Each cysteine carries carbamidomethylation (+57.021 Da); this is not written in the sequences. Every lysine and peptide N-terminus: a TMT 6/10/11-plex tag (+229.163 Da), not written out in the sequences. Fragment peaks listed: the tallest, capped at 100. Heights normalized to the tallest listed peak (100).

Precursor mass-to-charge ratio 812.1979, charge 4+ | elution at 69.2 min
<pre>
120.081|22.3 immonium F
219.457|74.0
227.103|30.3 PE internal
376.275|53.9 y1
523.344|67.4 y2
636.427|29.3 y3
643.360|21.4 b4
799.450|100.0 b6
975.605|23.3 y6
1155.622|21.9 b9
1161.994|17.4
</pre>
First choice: LDQGGVIQDFINALDQLSNPELLFK
Reliability: probable
Mods: only the fixed ones
Chemical formula: C142[13C]8H239N33[15N]2O44
Monoisotopic mass: 3244.7749 Da
Matched intensity: 80%
Backbone bonds with an ion: 7 of 24
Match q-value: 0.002
Source protein: DNA-dependent protein kinase catalytic subunit (PRKDC, P78527)
Position in protein: 3562-3586
Observed mass: 3244.762 Da
Stretches of unproven order: L1-G4, G5-V6, I7-D9, F10-N19, P20-L22

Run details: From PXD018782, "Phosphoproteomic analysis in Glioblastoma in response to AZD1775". Sample origin: Homo sapiens. Proteins were subjected to digestion with trypsin. Ions fragmented via HCD.